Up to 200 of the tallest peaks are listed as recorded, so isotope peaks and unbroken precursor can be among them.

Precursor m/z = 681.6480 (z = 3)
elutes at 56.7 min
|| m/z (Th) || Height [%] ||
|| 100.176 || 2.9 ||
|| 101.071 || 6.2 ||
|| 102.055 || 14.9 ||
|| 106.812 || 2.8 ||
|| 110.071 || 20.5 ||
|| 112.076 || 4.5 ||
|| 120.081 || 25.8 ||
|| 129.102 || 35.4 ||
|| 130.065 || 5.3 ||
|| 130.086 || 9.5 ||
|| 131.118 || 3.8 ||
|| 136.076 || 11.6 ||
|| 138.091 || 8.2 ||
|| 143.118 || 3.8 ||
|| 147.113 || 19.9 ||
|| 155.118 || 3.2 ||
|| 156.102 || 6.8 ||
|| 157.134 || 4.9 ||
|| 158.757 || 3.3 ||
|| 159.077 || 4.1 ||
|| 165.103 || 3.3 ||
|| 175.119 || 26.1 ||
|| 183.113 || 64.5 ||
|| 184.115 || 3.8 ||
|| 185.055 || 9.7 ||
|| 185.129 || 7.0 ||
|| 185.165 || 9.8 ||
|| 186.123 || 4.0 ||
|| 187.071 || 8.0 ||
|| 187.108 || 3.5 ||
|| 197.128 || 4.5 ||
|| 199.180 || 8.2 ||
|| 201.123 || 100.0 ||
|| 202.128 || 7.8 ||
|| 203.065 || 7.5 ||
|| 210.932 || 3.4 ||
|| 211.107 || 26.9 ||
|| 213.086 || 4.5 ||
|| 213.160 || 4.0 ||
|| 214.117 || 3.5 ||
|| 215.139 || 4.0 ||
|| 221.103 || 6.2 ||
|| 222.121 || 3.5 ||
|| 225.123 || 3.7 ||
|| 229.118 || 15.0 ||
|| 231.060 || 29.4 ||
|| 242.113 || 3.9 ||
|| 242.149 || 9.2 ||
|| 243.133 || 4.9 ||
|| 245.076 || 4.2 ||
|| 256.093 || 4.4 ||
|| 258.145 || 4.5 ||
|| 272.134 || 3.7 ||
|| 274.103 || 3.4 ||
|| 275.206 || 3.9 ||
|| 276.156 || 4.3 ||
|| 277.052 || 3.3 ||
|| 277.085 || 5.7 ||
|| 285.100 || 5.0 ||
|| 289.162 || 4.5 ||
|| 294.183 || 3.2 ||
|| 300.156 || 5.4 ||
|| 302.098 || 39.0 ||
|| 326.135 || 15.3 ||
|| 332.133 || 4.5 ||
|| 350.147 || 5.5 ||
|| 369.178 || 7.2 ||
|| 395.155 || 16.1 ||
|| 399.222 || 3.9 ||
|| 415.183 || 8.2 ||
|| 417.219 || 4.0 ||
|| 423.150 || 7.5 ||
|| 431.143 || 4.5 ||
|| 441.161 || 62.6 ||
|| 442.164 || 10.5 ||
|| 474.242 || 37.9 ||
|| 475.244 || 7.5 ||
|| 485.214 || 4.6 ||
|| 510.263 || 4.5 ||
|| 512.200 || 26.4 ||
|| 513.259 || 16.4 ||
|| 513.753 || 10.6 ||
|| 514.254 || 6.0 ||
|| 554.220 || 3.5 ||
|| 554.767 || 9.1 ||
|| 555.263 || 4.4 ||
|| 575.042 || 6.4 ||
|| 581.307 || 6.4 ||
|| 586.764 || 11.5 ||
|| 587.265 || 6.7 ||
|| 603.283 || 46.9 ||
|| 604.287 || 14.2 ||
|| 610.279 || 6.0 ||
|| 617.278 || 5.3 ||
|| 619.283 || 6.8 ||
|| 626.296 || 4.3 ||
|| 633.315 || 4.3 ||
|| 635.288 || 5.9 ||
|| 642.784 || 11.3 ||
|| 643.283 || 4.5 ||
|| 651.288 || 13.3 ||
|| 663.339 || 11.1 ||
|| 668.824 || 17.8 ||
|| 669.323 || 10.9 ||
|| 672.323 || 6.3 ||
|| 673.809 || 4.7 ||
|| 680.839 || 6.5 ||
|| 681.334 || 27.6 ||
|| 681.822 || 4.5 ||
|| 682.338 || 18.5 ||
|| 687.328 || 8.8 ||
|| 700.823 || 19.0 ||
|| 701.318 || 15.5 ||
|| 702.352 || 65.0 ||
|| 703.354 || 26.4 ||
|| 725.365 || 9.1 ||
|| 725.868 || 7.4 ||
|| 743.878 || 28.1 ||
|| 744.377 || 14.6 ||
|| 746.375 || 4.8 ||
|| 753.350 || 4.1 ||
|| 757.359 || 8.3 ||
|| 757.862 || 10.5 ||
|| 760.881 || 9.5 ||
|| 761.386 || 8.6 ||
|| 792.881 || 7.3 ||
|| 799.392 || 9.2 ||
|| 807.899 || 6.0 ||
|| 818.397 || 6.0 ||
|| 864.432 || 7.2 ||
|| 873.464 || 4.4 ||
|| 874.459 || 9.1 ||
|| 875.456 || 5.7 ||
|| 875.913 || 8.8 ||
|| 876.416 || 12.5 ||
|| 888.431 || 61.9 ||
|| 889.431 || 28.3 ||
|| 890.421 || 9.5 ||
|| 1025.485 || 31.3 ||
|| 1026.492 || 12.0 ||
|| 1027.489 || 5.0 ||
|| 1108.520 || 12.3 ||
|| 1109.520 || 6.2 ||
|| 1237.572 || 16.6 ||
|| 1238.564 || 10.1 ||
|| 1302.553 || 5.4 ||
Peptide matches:
  EVDDALVEM(ox)HWVEGQNR: very high, 99%
Formula: C86H131N25O31S; Theoretical neutral mass: 2041.9164 Da; Intensity explained: 60%; Bonds covered: 14 of 16; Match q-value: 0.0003; From protein: RNA N(6)-adenosine-methyltransferase METTL16 (METTL16, Q86W50); Protein positions: 525-541; Protein's organism: Homo sapiens
Fragment assignments: 201.123 a2 | 702.352 y6 | 441.161 b4-H2O | 888.431 y7 | 603.283 y5 | 302.098 internal DDA | 474.242 y4 | 1025.485 y8 | 231.060 internal DD | 889.431 y7 iso1 | 211.107 b2-H2O | 512.200 b5-H2O | 703.354 y6 iso1 | 175.119 y1 | 110.071 imm. H | 700.823 y11++ | 668.824 y11-CH4SO++ | 1237.572 y10-CH4SO | 701.318 y11++ iso1 | 326.135 b3-H2O | 229.118 b2 | 102.055 a1 | 604.287 y5 iso1 | 651.288 y10++ | 1108.520 y9-CH4SO | 1026.492 y8 iso1 | 586.764 y9++ | 669.323 y11-CH4SO++ iso1 | 757.862 y12++ iso1 | 442.164 b4-H2O iso1 | 1238.564 y10-CH4SO iso1 | 185.165 internal LV-CO | 760.881 y13-CH4SO++ | 725.365 y12-CH4SO++ | 554.767 y9-CH4SO++ | 761.386 y13-CH4SO++ iso1 | 757.359 y12++ | 415.183 internal DDAL | 187.071 internal DA | 202.128 a2 iso1 | 475.244 y4 iso1 | 203.065 internal DD-CO | 725.868 y12-CH4SO++ iso1 | 792.881 y13++ | 185.129 internal AL | 587.265 y9++ iso1 | 101.071 imm. Q | 1109.520 y9-CH4SO iso1 | 277.085 internal EM(ox) | 300.156 internal DAL | 285.100 internal M(ox)H | 1027.489 y8 iso2 | 157.134 internal AL-CO | 289.162 y2 | 555.263 y9-CH4SO++ iso1 | 159.077 internal DA-CO | 213.160 internal LV | 417.219 y3 | 399.222 internal DALV | 272.134 y2-NH3

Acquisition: In terms of species, the sample is from Homo sapiens. Sample conditions: strain: VCaP; material: prostate cancer cell line. Peptides were generated by digestion with trypsin. Fragmentation: HCD; instrument: Q Exactive Plus.